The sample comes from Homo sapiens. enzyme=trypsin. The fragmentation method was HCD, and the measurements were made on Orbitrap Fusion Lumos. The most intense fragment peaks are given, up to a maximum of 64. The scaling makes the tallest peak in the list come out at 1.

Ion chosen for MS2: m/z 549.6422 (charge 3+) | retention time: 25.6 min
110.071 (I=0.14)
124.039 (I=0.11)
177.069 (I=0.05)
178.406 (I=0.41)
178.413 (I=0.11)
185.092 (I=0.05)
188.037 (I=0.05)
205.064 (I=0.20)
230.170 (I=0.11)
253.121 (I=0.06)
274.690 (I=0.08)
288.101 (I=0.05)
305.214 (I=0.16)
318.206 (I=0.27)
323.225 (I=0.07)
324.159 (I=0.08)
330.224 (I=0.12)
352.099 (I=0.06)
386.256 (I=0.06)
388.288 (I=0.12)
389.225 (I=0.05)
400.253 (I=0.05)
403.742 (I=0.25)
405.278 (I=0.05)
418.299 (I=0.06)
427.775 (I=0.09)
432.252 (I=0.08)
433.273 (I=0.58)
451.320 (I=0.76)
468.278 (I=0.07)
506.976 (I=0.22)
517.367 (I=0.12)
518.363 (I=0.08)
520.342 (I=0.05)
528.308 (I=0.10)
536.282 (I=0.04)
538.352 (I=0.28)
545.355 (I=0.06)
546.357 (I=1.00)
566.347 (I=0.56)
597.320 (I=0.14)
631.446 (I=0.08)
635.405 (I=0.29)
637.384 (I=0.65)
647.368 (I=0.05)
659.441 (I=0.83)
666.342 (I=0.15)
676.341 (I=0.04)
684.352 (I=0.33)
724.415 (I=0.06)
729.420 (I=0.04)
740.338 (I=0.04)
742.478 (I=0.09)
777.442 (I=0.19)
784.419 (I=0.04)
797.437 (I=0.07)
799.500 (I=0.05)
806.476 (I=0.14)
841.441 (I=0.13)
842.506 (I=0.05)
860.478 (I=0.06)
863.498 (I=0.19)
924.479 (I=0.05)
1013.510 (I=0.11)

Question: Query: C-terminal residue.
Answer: Lysine, K.

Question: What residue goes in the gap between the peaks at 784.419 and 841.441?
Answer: Gap 57.022: glycine (G), residue mass 57.021.

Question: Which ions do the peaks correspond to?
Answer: 546.357 [b2], 659.441 [b3], 451.320 [y1], 637.384 [y3], 433.273 [b1], 566.347 [y2], 205.064 [internal-M[Oxidation]G], 863.498 [b5], 777.442 [y5-64], 305.214 [whole tag], 806.476 [b4], 841.441 [y5], 528.308 [p-64^3], 742.478 [b4-64], 631.446 [a3], 518.363 [a2], 352.099 [internal-M[Oxidation]GM[Oxidation]], 799.500 [b5-64], 177.069 [internal-M[Oxidation]G-28], 405.278 [a1], 924.479 [y6-64], 784.419 [y4]

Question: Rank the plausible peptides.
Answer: [TMTpro]-QLLM[Oxidation]GM[Oxidation]ADK[TMTpro]
Estimated probability: 0.99

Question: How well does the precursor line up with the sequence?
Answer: The calculated m/z is 549.6416, so the error is +1.2 ppm.

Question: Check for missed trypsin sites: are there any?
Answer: Missed sites: 0.

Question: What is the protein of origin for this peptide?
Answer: Sorting nexin-30 (SNX30, Q5VWJ9), residues 403 to 411.

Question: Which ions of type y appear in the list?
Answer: y1, y2, y3, y4 and y5.